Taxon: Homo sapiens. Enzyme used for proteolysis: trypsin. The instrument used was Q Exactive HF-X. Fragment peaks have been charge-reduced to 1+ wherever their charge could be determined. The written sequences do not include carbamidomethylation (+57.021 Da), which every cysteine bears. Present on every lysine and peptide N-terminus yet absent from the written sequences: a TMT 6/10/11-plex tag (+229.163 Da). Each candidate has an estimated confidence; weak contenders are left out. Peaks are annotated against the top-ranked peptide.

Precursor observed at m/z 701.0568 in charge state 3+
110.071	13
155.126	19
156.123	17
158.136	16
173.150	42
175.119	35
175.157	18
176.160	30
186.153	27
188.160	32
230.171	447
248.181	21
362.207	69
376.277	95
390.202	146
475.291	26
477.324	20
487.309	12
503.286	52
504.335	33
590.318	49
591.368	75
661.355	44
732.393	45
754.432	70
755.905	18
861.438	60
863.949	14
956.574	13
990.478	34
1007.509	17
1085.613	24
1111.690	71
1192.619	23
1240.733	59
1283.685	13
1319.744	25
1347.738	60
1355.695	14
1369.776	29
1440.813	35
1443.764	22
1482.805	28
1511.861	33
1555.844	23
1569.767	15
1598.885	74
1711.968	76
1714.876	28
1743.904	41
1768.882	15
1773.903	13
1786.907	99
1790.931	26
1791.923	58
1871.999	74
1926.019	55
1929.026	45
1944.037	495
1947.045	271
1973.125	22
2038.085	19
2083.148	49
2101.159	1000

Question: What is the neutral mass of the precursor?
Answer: 2100.149 Da, from (m/z − 1.00728) × 3.

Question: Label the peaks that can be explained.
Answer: 376.277 = y1 +K, 504.335 = y2 +Q, 591.368 = y3 +S, 754.432 = y4 +Y, 1111.690 = y5 +K, 1240.733 = y6 +E, 1369.776 = y7 +E, 1440.813 = y8 +A, 1511.861 = y9 +A, 1598.885 = y10 +S, 1711.968 = y11 +L, 390.202 = b1 +C, 503.286 = b2 +L, 590.318 = b3 +S, 661.355 = b4 +A, 732.393 = b5 +A, 861.438 = b6 +E, 990.478 = b7 +E, 1347.738 = b8 +K, 755.905 = b9(2+) +Y, 487.309 = y2-NH3, 362.207 = a1, 475.291 = a2, 1319.744 = a8, 2101.159 = prec, 230.171 = intact tag

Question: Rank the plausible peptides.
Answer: CLSAAEEKYSQK
Certainty: 99%
Next best: none close

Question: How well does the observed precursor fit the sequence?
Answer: The theoretical m/z is 701.0571, which gives an error of -0.4 ppm.

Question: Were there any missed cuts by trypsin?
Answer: 1 (after K8).

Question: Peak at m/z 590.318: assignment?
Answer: At m/z 590.318 the ion is b3, which denotes the first 3 residues (CLS), charge 1+.

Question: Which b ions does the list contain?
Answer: b1, b2, b3, b4, b5, b6, b7, b8 and b9.